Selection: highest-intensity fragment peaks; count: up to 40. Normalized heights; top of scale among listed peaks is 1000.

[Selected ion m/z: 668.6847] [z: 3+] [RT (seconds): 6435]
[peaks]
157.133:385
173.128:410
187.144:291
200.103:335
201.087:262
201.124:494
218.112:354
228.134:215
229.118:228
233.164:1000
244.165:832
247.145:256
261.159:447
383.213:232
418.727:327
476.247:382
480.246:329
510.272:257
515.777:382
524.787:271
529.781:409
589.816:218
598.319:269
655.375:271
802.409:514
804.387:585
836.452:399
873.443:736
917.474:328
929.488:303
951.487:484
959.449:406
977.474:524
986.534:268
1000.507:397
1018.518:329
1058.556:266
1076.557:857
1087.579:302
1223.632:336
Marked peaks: {"y2 +PK": 244.17, "y7": 802.41, "y8 +A": 873.44, "y9 +L": 986.53, "y10 +T": 1087.58, "b7": 804.39, "b8 +L": 917.47, "b9 +T": 1018.52, "b17²⁺": 929.49, "b9-H2O": 1000.51}
Best hit: KFLDGNELTLADCNLLPK [90%]
Modified residues: none
Calculated monoisotopic mass: 2003.0398 Da
Precursor mass error: -3.7 ppm
Bonds covered: 7 of 17
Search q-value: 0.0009
Measured neutral mass: 2003.032 Da

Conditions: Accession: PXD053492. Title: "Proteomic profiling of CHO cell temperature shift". The sample was obtained from Cricetulus griseus. Sample details: strain: CHO-K1 (monoclonal antibody producing); material: cells; medium: SFM-II; treatment: 37 °C (no shift). The peptides result from digestion with trypsin. Instrument used: Orbitrap Eclipse. Fragmentation used: HCD.